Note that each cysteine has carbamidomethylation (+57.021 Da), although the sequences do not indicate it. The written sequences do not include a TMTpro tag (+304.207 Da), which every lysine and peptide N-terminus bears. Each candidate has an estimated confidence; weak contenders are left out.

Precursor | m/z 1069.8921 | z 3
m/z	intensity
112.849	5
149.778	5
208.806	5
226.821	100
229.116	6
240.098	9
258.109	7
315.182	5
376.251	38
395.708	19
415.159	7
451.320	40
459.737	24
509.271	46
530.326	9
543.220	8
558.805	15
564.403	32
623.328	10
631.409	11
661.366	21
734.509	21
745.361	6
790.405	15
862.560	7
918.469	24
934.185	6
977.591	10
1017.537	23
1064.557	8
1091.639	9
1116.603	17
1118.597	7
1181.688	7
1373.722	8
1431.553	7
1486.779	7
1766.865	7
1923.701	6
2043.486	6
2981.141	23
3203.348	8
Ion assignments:
y1 +K	451.320
y2 +L	564.403
y4 +GL	734.509
y5 +Q	862.560
y6 +D	977.591
y7 +N	1091.639
b1 +A	376.251
b3 +PG	530.326
b4 +M	661.366
b5 +E	790.405
b6 +Q	918.469
b7 +V	1017.537
b8 +V	1116.603
b11 +EQI	1486.779
int VE	229.116
int EQ-H2O	240.098
int EQ	258.109
int NDQG	415.159
int PGMEQ	543.220
Candidates, best first:
1. APGMEQVVEQIMNADAQNDQGLLK (99%)
PTMs: only the fixed ones
Monoisotopic mass: 3206.6561 Da
Error: -0.5 ppm
Bonds covered: 14 of 23
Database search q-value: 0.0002
Protein's organism: Bdellovibrio bacteriovorus

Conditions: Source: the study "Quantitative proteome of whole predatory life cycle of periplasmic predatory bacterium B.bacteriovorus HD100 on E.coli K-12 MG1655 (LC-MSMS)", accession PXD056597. The origin of the sample is Bdellovibrio bacteriovorus HD100. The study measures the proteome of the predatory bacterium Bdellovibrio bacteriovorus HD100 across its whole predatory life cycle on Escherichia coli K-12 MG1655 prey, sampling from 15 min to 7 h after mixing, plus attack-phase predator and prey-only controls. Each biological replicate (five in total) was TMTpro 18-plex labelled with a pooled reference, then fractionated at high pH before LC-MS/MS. Sample conditions: strain: HD100 and K-12 MG1655; material: cell pellet; genotype: wild type; medium: Ca/HEPES buffer. Protease: trypsin. Spectrometer: Orbitrap Fusion Lumos.